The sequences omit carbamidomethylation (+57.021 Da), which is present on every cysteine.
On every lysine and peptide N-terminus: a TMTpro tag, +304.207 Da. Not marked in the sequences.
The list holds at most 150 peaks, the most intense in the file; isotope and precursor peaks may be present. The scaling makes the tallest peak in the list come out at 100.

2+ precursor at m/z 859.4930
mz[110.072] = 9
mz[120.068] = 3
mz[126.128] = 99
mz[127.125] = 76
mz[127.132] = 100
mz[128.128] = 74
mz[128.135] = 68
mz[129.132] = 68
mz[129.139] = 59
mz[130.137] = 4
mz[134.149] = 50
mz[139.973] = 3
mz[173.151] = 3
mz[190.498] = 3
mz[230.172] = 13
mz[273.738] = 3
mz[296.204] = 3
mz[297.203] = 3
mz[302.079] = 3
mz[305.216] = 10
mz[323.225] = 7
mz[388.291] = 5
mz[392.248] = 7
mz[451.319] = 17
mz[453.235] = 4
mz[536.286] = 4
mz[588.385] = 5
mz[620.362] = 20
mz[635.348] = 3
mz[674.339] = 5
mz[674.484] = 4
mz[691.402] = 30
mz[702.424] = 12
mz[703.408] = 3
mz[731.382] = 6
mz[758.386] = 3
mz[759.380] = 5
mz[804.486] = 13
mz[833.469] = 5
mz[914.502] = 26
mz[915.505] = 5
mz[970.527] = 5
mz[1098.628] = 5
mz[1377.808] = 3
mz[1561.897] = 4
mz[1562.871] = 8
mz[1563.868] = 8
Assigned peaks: y(1) = 451.319; y(2) = 588.385; y(3) = 702.424; y(5) = 914.502; y(7) = 1098.628; b(1) = 392.248; b(3) = 620.362; b(4) = 691.402; b(5) = 804.486; imm H = 110.072; whole tag = 305.216; tag reporter = 126.128; tag reporter = 127.125; tag reporter = 127.132; tag reporter = 128.128; tag reporter = 128.135; tag reporter = 129.132; tag reporter = 129.139; tag reporter = 130.137; tag reporter = 134.149; y(5) 13C = 915.505
Best candidate: SLDAIPDNHK, probability 0.99
Elemental formula: C63[13C]14H126N16[15N]4O23 | Theoretical neutral mass: 1716.9656 Da | Precursor mass error: +3.4 ppm | Intensity explained: 86% | Bond coverage: 7 of 9 | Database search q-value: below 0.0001 | Organism: Mus musculus

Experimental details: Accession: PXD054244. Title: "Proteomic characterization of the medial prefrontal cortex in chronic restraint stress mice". The material is from Mus musculus. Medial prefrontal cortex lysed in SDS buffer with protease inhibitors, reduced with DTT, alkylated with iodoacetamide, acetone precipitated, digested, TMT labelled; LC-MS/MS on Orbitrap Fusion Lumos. Recorded for this sample: material: medial prefrontal cortex. Cleaved with trypsin. Instrument used: Orbitrap Fusion Lumos.